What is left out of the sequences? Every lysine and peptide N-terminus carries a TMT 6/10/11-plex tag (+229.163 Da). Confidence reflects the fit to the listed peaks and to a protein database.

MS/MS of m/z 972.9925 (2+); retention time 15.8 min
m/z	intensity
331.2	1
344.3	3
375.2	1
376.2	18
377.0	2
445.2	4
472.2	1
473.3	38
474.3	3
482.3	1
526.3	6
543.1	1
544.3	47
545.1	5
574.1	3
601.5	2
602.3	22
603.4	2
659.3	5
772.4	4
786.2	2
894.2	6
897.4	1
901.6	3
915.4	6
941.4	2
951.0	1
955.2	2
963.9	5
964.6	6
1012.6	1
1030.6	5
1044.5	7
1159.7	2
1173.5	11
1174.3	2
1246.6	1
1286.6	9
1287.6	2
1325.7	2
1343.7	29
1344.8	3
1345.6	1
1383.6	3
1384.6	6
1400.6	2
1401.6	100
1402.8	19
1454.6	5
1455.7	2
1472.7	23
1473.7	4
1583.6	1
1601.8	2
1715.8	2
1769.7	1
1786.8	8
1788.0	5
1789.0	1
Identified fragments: 344.3 b1, 376.2 y1, 377.0 y1 isotope, 445.2 a2, 473.3 y2 or b2, 526.3 y3-H2O, 544.3 y3, 545.1 y3 isotope, 602.3 b3, 603.4 b3 isotope, 659.3 y4, 772.4 y5, 897.4 b6-H2O, 901.6 y6, 915.4 b6, 1030.6 y7, 1044.5 b7, 1173.5 b8, 1286.6 b9, 1287.6 b9 isotope, 1343.7 y10, 1344.8 y10 isotope, 1383.6 b10-H2O, 1384.6 b10-NH3, 1401.6 b10, 1402.8 b10 isotope, 1454.6 b11-H2O, 1472.7 b11 or y11, 1601.8 y12
Match: NEEPSEEEIDAPK
Confidence: confident, 99%
PTMs: only the fixed ones | Elemental formula: C77[13C]8H135N17[15N]2O32 | Precursor mass error: -1.3 ppm | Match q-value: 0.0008 | Taxon: Homo sapiens | Measured neutral mass: 1943.970 Da | Residues whose order the peaks leave open: P4-E6, A11-P12

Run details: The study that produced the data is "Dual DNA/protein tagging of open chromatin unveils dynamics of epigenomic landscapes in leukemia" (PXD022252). The sample was sourced from Homo sapiens. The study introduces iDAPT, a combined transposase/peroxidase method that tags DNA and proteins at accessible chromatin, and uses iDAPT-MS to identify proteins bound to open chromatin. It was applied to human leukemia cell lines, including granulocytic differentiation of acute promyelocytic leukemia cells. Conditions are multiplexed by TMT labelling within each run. Recorded for this sample: material: nuclear lysate; extract: streptavidin enrichment of biotin-tagged chromatin proteins. Protein cleavage by trypsin. Instrument: LTQ Orbitrap (fragmentation by CID). Expect fragment mass errors of up to 0.5 m/z.